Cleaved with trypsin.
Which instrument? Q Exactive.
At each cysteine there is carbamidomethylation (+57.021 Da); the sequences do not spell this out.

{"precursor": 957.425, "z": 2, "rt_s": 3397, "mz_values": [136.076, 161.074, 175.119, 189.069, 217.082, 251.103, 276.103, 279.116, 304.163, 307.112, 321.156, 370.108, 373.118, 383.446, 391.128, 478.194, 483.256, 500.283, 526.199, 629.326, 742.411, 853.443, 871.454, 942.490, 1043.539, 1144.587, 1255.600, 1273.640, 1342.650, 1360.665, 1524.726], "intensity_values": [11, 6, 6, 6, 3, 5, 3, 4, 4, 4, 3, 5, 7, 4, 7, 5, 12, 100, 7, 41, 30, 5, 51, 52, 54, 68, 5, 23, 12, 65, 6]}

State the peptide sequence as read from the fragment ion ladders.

With a charge of 2+, the precursor at m/z 957.425 amounts to 1912.835 Da as a neutral molecule.

y series, read from the C-terminus, starting from water plus a proton (19.018):
y1 175.119: +156.101 = R
y2 304.163: +129.044 = E
y4 500.283: +196.120 = maybe P + V; order not shown
y5 629.326: +129.043 = E
y6 742.411: +113.085 = L/I
y7 871.454: +129.043 = E
y8 942.490: +71.036 = A
y9 1043.539: +101.049 = T
y10 1144.587: +101.048 = T
y11 1273.640: +129.053 = E
y12 1360.665: +87.025 = S
From the final y ion to the full peptide (MH+): 553.18 = residues not identified by this step

From a start of one proton (1.007), the b ions read from the N-terminal end:
b2 189.069: +188.062 = maybe G + M, or S + T; order not shown
b3 276.103: +87.034 = S
b4 391.128: +115.025 = D

b 391.128 plus y 1360.665 differs from the neutral mass plus two protons by 163.06 = Y

What the steps support is <gap 188.062>SDYSETTAELE<gap 196.120>ER; they leave the rest open. L is written for L/I.

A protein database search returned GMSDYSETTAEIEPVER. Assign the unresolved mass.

GM weighs 188.062, for the gap of 188.062.
PV weighs 196.121, for the gap of 196.120.
Its calculated mass is 1912.836 Da, and the precursor gives 1912.835.

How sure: confident, 99%
Matched peaks: 136.076 [immonium Y], 161.074 [a2+], 175.119 [y1+], 189.069 [b2+], 217.082 [int. SE], 251.103 [int. YS], 276.103 [b3+], 304.163 [y2+], 373.118 [b4-H2O+], 391.128 [b4+], 483.256 [y4-NH3+], 500.283 [y4+], 629.326 [y5+], 742.411 [y6+], 853.443 [y7-H2O+], 871.454 [y7+], 942.490 [y8+], 1043.539 [y9+], 1144.587 [y10+], 1273.640 [y11+], 1342.650 [y12-H2O+], 1360.665 [y12+]